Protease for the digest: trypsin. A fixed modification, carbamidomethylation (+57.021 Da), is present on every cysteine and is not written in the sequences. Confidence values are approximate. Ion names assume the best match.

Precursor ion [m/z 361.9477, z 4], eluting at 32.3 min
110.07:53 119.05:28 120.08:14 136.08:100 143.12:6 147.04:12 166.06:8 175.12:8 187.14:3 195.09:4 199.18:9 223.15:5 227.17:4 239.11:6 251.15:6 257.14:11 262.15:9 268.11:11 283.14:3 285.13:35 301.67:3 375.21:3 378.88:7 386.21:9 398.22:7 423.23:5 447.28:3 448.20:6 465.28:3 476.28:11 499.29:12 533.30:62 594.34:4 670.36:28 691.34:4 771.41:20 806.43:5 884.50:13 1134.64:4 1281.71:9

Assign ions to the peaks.
136.08 -> Y immonium, 533.30 -> y5, 110.07 -> H immonium, 285.13 -> int(FH), 670.36 -> y6, 771.41 -> y7, 120.08 -> F immonium, 884.50 -> y8, 499.29 -> y9^2, 476.28 -> y4, 257.14 -> int(FH-CO), 386.21 -> y7^2, 199.18 -> int(LI-CO), 262.15 -> y2, 1281.71 -> y11, 175.12 -> y1, 398.22 -> int(FHL), 378.88 -> y10^3, 239.11 -> int(TH), 448.20 -> b3, 251.15 -> int(HL), 223.15 -> int(HL-CO), 227.17 -> int(LI), 1134.64 -> y10, 195.09 -> int(HG), 283.14 -> a2, 465.28 -> int(HLIT)

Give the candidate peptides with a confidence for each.
YFHLITHGITSR, probability 0.99

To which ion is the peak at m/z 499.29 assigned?
The ion y9^2 accounts for m/z 499.29: the last 9 residues (LITHGITSR), charge 2+.